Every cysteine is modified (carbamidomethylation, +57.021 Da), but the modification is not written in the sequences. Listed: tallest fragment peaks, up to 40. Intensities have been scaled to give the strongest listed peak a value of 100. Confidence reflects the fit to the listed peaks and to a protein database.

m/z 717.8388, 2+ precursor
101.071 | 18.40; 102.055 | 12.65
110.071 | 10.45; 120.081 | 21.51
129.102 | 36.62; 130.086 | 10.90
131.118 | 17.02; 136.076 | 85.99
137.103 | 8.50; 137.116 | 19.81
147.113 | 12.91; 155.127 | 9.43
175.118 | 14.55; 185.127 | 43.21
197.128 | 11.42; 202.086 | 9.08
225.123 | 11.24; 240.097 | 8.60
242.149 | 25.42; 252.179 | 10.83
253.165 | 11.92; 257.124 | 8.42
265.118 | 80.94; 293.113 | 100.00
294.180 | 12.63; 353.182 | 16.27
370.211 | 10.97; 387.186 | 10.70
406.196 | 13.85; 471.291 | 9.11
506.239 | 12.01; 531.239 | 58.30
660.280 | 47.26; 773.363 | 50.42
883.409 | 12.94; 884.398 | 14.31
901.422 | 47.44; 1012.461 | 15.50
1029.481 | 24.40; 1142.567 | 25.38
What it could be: {"YELQQLEGSSDR(+10.01)": 0.99}
Chemical formula: C53[13C]6H93N13[15N]4O24
Calculated mass: 1433.6662 Da
Error: -2.2 ppm
Explained intensity: 73%
Cleavages seen: 8 of 11
Protein's organism: Homo sapiens
Order taken from the database: Y1-E2, G8-S9, S10-D11
Ion assignments: 293.113 -> b2, 136.076 -> imm. Y, 265.118 -> a2, 531.239 -> y5, 773.363 -> y7, 901.422 -> y8, 660.280 -> y6, 185.127 -> y1, 242.149 -> internal LQ, 1142.567 -> y10, 1029.481 -> y9, 101.071 -> imm. Q, 1012.461 -> y9-NH3, 884.398 -> y8-NH3, 406.196 -> b3, 883.409 -> y8-H2O, 102.055 -> imm. E, 506.239 -> y9-H2O²⁺, 370.211 -> internal LQQ, 387.186 -> y3, 257.124 -> internal QQ

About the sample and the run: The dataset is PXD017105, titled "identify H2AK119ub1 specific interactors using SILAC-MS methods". Species of origin: Homo sapiens. Sample conditions: strain: HEK293T; material: nuclear extract pull-down; extract: mononucleosome pull-down, in-gel digest; bait: H2AK119ub1 mononucleosome and unmodified H2A mononucleosome mixed. Proteolysis: trypsin. Instrument: Q Exactive, HCD.